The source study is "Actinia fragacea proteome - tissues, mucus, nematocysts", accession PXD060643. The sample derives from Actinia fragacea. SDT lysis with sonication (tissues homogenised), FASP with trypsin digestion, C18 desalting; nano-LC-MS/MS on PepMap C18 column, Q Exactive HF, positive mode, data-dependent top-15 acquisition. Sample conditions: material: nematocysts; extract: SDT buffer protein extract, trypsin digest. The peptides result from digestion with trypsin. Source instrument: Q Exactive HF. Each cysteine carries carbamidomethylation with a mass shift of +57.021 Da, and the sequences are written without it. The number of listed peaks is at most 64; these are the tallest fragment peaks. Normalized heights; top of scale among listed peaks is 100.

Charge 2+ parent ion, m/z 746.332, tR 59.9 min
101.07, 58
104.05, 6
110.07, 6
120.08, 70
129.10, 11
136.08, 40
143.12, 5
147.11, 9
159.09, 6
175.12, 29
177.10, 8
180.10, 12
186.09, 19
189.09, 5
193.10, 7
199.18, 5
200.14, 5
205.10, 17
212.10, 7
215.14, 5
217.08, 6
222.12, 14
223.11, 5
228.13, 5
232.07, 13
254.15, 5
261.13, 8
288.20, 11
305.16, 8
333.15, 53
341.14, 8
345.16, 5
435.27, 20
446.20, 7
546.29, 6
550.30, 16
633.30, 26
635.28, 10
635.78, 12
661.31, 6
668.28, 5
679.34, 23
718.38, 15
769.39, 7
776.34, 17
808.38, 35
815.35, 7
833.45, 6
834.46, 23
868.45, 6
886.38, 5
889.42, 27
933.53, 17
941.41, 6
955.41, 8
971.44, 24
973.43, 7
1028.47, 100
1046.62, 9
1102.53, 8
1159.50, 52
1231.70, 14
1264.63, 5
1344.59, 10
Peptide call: FGQMGYEEDFLR, very strong
PTMs: none; Elemental formula: C67H94N16O21S; Calculated mass: 1490.6500 Da; Bonds covered: 11 of 11; Neutral mass: 1490.649 Da; Order not fixed by the main ion series: none
What each peak is:
101.07, 58 <imm(Q)>
104.05, 6 <imm(M)>
110.07, 6 <n/a>
120.08, 70 <imm(F)>
129.10, 11 <n/a>
136.08, 40 <imm(Y)>
143.12, 5 <n/a>
147.11, 9 <n/a>
159.09, 6 <n/a>
175.12, 29 <y1>
177.10, 8 <a2>
180.10, 12 <n/a>
186.09, 19 <int GQ>
189.09, 5 <n/a>
193.10, 7 <n/a>
199.18, 5 <n/a>
200.14, 5 <n/a>
205.10, 17 <b2>
212.10, 7 <n/a>
215.14, 5 <n/a>
217.08, 6 <n/a>
222.12, 14 <n/a>
223.11, 5 <n/a>
228.13, 5 <n/a>
232.07, 13 <n/a>
254.15, 5 <n/a>
261.13, 8 <n/a>
288.20, 11 <y2>
305.16, 8 <a3>
333.15, 53 <b3>
341.14, 8 <n/a>
345.16, 5 <n/a>
435.27, 20 <y3>
446.20, 7 <n/a>
546.29, 6 <n/a>
550.30, 16 <y4>
633.30, 26 <n/a>
635.28, 10 <y10-H2O^2+>
635.78, 12 <y10-H2O^2+ isotope>
661.31, 6 <n/a>
668.28, 5 <n/a>
679.34, 23 <y5>
718.38, 15 <n/a>
769.39, 7 <n/a>
776.34, 17 <n/a>
808.38, 35 <y6>
815.35, 7 <n/a>
833.45, 6 <n/a>
834.46, 23 <n/a>
868.45, 6 <n/a>
886.38, 5 <n/a>
889.42, 27 <n/a>
933.53, 17 <n/a>
941.41, 6 <n/a>
955.41, 8 <n/a>
971.44, 24 <y7>
973.43, 7 <n/a>
1028.47, 100 <y8>
1046.62, 9 <n/a>
1102.53, 8 <n/a>
1159.50, 52 <y9>
1231.70, 14 <n/a>
1264.63, 5 <n/a>
1344.59, 10 <y11>
Probably co-isolated: MHGVENFASYNVLDDEELR, 3+, precursor 746.68. Ions: y4 546.29, y5 661.31, b6 668.28, y6 776.34, b7 815.35, b8 886.38, y7 889.42, y9 1102.53